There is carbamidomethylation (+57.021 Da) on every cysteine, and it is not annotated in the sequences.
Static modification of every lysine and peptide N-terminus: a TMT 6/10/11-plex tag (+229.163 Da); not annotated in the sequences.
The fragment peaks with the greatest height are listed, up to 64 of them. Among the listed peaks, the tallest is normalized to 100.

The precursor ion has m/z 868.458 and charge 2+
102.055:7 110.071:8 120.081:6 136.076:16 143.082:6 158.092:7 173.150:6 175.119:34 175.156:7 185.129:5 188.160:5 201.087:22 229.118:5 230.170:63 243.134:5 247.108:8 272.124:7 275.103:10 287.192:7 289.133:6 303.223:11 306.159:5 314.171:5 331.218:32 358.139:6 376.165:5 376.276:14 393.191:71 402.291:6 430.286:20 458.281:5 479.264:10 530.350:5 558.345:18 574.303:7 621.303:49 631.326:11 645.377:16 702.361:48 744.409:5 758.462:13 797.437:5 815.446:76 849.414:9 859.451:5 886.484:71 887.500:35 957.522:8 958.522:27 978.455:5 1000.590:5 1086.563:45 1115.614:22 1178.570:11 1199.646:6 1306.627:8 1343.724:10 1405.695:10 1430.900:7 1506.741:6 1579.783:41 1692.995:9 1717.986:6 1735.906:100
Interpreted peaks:
175.119: y_1+ +R
306.159: y_2+ +M
393.191: y_3+ +S
621.303: y_5+ +LD
849.414: y_7+ +ID
978.455: y_8+ +E
1178.570: y_10+ +SL
1306.627: y_11+ +Q
1405.695: y_12+ +V
331.218: b_1+ +T
430.286: b_2+ +V
558.345: b_3+ +Q
645.377: b_4+ +S
758.462: b_5+ +L
887.500: b_6+ +E
1000.590: b_7+ +I
1115.614: b_8+ +D
1343.724: b_10+ +LD
158.092: y_1-NH3+
289.133: y_2-NH3+
376.165: y_3-NH3+
303.223: a_1+
402.291: a_2+
530.350: a_3+
859.451: precursor-H2O++
1735.906: precursor+
102.055: immonium E
230.170: whole tag
Proposed sequence: TVQSLEIDLDSMR (confidence 0.99)
PTMs: only the fixed ones; Molecular formula: C70[13C]4H127N18[15N]O26S; Monoisotopic mass: 1734.9025 Da; Backbone bonds with an ion: 11 of 12; Protein: Keratin, type I cytoskeletal 18 (KRT18, P05783); Protein positions: 302-314

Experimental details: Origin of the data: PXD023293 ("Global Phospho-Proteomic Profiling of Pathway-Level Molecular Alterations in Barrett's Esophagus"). Taxon: Homo sapiens. Experimental condition: material: esophageal biopsy; multiplexed: Barrett's esophagus, paired adjacent normal and non-Barrett's control biopsies. The digestion used trypsin. Acquisition instrument: Q Exactive HF-X. Multiply charged fragments may be listed at their singly charged m/z, since the data were charge-deconvoluted.